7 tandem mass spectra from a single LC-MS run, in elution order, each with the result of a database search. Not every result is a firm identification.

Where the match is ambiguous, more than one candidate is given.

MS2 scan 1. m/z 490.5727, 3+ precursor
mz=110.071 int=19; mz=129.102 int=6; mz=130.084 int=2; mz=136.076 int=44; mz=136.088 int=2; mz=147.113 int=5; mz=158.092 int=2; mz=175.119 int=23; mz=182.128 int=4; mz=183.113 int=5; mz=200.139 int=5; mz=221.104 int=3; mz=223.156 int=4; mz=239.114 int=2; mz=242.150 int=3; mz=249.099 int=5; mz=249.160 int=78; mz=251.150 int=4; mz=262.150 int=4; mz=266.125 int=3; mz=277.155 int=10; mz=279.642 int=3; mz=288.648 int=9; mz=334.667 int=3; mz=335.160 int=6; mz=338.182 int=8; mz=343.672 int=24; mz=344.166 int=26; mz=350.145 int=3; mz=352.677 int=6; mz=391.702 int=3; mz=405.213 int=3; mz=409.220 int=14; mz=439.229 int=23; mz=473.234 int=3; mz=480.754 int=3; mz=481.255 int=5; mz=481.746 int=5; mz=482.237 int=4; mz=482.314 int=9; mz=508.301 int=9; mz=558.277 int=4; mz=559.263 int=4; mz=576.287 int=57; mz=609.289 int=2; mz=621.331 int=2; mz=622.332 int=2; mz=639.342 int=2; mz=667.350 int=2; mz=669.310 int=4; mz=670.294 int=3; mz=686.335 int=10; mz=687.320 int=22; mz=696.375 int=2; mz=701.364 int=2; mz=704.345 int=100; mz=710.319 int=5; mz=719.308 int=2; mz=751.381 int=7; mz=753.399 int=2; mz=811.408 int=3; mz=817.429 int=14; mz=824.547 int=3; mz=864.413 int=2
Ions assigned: nothing assigned
Best match: unassigned

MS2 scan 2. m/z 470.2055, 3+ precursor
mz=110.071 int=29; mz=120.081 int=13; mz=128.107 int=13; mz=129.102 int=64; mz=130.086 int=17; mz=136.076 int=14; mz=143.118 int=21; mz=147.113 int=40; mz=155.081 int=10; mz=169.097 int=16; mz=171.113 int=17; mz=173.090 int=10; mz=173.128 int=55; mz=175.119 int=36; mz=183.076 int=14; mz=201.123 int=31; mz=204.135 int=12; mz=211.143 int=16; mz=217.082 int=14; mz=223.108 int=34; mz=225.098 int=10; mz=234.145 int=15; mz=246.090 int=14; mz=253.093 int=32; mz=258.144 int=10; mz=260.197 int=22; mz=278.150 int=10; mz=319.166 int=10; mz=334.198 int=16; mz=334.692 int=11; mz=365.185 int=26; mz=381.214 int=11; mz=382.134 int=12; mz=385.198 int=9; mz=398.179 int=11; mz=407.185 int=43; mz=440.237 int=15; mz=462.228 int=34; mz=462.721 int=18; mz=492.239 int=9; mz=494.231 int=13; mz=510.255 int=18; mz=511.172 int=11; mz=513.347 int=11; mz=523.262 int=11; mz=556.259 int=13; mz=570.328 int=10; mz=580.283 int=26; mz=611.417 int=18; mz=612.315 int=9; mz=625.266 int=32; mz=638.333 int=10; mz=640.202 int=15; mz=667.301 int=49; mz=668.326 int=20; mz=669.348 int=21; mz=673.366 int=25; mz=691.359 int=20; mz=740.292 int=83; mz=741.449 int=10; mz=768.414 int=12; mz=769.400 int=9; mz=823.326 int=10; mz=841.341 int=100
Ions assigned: 147.113: y_1 +K | 234.145: y_2 +S | 381.214: y_3 +F | 510.255: y_4 +E | 769.400: y_6 +MK | 385.198: y_6++ | 253.093: b_2 +N[Deamidated]H | 382.134: b_3 +E | 511.172: b_4 +E | 129.102: y_1-H2O | 130.086: y_1-NH3 | 492.239: y_4-H2O | 225.098: a_2 | 110.071: imm. H | 120.081: imm. F
Best match: N[Deamidated]HEEEMKEFSK
Confidence: secure
Runners-up: n/a
Error: -2.1 ppm
Bonds covered: 8 of 10

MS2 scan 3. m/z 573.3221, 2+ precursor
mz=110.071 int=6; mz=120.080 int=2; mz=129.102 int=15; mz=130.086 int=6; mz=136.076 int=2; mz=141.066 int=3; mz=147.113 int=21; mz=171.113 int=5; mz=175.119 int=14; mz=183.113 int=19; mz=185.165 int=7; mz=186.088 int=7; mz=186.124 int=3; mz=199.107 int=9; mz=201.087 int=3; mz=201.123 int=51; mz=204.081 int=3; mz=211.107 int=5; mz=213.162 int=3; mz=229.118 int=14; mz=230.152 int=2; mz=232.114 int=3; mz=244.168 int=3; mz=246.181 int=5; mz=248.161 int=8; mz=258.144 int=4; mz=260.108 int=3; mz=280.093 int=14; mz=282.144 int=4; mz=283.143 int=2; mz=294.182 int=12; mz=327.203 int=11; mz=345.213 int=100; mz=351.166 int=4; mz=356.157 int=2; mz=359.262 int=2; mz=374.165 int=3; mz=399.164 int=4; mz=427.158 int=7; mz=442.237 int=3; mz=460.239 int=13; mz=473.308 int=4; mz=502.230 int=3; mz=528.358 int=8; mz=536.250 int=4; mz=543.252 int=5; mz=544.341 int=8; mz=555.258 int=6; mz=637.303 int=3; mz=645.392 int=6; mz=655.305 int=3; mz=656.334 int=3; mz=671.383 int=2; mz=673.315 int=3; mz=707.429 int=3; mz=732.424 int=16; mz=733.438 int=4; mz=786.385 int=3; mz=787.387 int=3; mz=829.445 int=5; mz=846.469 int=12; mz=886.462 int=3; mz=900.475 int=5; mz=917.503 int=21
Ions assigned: 175.119: y_1 +R | 846.469: y_7 | 917.503: y_8 +A | 656.334: b_6 | 829.445: y_7-NH3 | 900.475: y_8-NH3 | 211.107: b_2-NH3 | 282.144: b_3-NH3
Best match: QVAELDVKSR as its M+1 isotope
Confidence: uncertain
Runners-up: n/a

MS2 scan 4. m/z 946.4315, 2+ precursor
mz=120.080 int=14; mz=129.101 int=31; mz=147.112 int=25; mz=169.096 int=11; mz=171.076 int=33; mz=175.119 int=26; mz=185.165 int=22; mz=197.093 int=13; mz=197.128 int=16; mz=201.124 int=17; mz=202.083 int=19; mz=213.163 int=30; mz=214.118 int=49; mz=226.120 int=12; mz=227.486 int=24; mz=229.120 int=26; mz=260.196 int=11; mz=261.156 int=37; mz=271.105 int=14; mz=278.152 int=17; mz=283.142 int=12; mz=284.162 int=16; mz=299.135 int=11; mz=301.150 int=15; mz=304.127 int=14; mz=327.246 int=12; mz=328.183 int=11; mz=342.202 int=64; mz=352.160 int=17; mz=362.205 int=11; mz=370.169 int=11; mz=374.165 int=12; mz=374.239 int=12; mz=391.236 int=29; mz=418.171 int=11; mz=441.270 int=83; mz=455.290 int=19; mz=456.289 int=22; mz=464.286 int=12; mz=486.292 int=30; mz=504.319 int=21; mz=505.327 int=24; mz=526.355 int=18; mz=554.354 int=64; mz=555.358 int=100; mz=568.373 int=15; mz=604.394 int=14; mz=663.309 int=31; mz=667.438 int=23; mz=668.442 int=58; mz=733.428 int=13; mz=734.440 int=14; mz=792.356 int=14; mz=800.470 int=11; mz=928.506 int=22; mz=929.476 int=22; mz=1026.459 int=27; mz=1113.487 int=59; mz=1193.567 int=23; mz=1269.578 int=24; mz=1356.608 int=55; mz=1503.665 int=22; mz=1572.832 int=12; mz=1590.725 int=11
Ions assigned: 147.112: y_1 +K | 261.156: y_2 +N | 374.239: y_3 +I | 663.309: y_5 +C[Carbamidomethyl]E | 792.356: y_6 +E | 1026.459: y_8 +SF | 1113.487: y_9 +S | 1269.578: y_11 +GV | 1356.608: y_12 +S | 1503.665: y_13 +F | 1590.725: y_14 +S | 214.118: b_2 +VN | 301.150: b_3 +S | 129.101: y_1-H2O | 197.093: b_2-NH3 | 283.142: b_3-H2O | 370.169: b_4-H2O | 120.080: imm. F
Best match: VNSSFSGVSSFEC[Carbamidomethyl]EINK as its M+1 isotope
Confidence: secure
Runners-up: n/a
Bonds covered: 12 of 16

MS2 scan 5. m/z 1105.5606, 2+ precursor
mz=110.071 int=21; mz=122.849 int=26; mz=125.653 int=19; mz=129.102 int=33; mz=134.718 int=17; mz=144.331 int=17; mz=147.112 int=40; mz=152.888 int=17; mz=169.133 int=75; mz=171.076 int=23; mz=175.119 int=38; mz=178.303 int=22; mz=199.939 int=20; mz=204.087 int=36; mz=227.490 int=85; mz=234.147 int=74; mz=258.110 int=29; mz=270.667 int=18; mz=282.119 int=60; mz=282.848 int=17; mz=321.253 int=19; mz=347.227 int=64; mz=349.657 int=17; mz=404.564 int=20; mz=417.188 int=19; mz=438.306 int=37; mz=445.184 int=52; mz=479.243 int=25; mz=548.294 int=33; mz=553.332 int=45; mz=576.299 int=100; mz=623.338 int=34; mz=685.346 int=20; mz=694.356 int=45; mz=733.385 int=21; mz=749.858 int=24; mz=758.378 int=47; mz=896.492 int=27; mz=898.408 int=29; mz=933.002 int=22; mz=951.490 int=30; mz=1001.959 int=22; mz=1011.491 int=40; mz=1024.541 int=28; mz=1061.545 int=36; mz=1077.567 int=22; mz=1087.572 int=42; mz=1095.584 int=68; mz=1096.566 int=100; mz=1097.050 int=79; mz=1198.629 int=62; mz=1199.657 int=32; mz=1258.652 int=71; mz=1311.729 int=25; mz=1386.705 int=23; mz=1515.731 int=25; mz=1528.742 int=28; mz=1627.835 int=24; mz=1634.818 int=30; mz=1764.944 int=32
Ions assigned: 147.112: y_1 +K | 234.147: y_2 +S | 479.243: y_5 +STG | 576.299: y_6 +P | 1198.629: y_12 | 1311.729: y_13 +L | 1764.944: y_17 | 282.119: b_3 +GSH | 445.184: b_4 +Y | 898.408: b_8 | 1011.491: b_9 +L | 129.102: y_1-H2O | 1024.541: y_19-NH3++ | 417.188: a_4 | 1096.566: precursor-NH3++ | 623.338: PSPEVI internal | 110.071: imm. H
Best match: GSHYPDLQLPSPEVIPSTGSK as its M+1 isotope
Confidence: probable
Runners-up: n/a
Bonds covered: 8 of 20

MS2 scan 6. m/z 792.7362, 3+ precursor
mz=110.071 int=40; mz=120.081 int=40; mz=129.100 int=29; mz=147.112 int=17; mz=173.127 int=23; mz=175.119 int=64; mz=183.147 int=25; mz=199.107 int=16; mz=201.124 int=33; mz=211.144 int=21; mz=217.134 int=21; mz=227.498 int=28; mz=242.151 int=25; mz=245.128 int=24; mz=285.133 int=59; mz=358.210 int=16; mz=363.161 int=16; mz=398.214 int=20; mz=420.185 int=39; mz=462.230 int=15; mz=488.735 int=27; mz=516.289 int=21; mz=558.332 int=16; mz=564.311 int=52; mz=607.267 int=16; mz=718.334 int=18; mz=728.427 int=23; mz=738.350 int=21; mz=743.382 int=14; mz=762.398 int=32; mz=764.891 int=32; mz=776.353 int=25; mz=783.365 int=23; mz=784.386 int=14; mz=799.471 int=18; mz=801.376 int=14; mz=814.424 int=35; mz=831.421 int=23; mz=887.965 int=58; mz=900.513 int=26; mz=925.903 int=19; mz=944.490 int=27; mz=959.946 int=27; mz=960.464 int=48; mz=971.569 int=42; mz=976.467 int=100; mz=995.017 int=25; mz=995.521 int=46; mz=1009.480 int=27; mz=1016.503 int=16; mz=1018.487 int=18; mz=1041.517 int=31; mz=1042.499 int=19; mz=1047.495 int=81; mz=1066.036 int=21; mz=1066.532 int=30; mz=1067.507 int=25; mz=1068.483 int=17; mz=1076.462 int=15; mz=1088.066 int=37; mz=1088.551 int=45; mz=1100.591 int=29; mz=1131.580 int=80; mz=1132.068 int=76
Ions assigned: 147.112: y_1 +K | 762.398: y_8 | 959.946: y_19++ | 1009.480: y_20++ +V | 1066.036: y_21++ +L | 245.128: b_2 +FP | 358.210: b_3 +L | 129.100: y_1-H2O | 1018.487: y_11-NH3 | 801.376: y_16-H2O++ | 217.134: a_2 | 110.071: imm. H | 120.081: imm. F | 1066.532: y_21++ isotope
Best match: FPLVADLFHDGKDSAPTATASSK as its M+1 isotope
Confidence: uncertain
Runners-up: n/a

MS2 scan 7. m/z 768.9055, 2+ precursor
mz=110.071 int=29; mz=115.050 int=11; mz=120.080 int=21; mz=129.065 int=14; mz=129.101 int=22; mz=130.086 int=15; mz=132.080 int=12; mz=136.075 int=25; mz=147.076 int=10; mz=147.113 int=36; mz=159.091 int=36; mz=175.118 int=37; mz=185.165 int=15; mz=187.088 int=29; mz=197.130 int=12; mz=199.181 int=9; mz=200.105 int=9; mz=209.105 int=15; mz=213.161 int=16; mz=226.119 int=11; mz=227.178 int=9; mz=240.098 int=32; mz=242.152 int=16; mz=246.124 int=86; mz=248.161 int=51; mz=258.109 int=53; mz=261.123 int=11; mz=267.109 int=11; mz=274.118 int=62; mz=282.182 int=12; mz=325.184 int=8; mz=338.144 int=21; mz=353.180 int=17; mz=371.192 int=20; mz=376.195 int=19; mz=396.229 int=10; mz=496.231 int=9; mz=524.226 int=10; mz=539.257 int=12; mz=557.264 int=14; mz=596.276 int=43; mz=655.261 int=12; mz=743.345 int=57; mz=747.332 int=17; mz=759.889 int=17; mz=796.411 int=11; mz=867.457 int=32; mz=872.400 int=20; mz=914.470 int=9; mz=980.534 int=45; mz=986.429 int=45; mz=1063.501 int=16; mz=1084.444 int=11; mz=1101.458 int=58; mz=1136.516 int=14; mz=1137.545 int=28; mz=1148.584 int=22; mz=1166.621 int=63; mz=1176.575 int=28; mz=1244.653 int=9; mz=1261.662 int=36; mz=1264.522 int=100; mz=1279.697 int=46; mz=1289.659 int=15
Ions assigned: 147.113: y_1 +K | 248.161: y_2 +T | 796.411: y_7 | 867.457: y_8 +A | 980.534: y_9 +L | 1166.621: y_10 +W | 1279.697: y_11 +L | 258.109: b_2 +EQ | 371.192: b_3 +L | 557.264: b_4 +W | 1063.501: b_9 | 1176.575: b_10 +L | 1289.659: b_11 +I | 129.101: y_1-H2O | 130.086: y_1-NH3 | 240.098: b_2-H2O | 353.180: b_3-H2O | 539.257: b_4-H2O | 1261.662: a_11 | 759.889: precursor-H2O++ | 159.091: imm. W
Best match: EQLWLANEGLITK + a sodium ion in place of a proton (+21.982 Da) (site open)
Confidence: probable
Runners-up: n/a

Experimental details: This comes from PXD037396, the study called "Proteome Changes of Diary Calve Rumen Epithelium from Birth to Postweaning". Organism: Bos taurus. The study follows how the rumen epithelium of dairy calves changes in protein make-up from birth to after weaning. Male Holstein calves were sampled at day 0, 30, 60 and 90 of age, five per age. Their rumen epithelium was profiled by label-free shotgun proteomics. Recorded for this sample: strain: Holstein; material: rumen epithelium. The protease here was trypsin. Fragment spectra were generated by HCD and measured on Q Exactive HF.